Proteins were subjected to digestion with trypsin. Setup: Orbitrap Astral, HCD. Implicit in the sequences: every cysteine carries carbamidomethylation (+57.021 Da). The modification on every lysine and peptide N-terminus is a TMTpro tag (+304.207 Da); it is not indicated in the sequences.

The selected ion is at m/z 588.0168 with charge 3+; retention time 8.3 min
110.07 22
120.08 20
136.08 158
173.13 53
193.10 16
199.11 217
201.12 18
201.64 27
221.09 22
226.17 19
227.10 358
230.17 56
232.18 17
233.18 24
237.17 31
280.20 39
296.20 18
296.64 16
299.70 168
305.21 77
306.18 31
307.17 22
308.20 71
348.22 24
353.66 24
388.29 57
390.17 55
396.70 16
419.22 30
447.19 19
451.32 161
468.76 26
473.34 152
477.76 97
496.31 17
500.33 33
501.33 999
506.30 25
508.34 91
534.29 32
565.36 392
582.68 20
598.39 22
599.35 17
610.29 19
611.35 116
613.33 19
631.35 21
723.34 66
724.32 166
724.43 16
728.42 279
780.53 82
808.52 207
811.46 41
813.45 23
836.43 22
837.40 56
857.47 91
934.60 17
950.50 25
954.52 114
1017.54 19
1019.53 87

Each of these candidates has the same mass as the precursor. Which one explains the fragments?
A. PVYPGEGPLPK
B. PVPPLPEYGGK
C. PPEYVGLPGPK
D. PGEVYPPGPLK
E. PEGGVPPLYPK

Result: B, PVPPLPEYGGK. How many b and y ions does each candidate match? 4 for A, 12 for B, 2 for C, 2 for D and 2 for E.

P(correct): 0.99
Annotated peaks: 136.08 = immonium Y, 193.10 = int. YG-CO, 199.11 = int. PE-CO, 221.09 = int. YG, 226.17 = y1++, 227.10 = int. PE, 305.21 = intact tag, 308.20 = int. PPL, 390.17 = int. PEY, 447.19 = int. PEYG, 451.32 = y1, 468.76 = y6-H2O++, 473.34 = a2, 477.76 = y6++, 501.33 = b2, 508.34 = y2, 534.29 = int. PPLPE, 565.36 = y3, 598.39 = b3, 631.35 = y9++, 728.42 = y4, 780.53 = a5, 808.52 = b5, 857.47 = y5, 954.52 = y6